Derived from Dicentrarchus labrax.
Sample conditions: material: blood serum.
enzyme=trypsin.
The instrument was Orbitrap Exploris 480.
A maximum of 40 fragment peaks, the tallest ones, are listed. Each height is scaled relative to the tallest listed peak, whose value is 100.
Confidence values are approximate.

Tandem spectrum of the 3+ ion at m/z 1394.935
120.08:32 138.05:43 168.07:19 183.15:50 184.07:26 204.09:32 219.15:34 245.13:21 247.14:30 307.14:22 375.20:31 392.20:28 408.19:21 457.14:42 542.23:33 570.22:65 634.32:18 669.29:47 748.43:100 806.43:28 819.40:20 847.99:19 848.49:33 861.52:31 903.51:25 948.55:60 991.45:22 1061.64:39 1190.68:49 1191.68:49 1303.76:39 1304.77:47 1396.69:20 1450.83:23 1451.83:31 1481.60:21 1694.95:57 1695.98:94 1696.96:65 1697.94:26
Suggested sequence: C[+39.9949]SEPIVYGSVLDNTMFC[+57.0215]AGYLQGGVDSC[+57.0215]QGDSGGPLTC[+57.0215]K, 35%
Neutral mass: 4181.783 Da
Annotated peaks: 120.08 F immonium, 307.14 y2, 408.19 y3, 457.14 b4, 542.23 a5, 570.22 b5, 669.29 b6, 819.40 y8, 991.45 y10, 1481.60 y14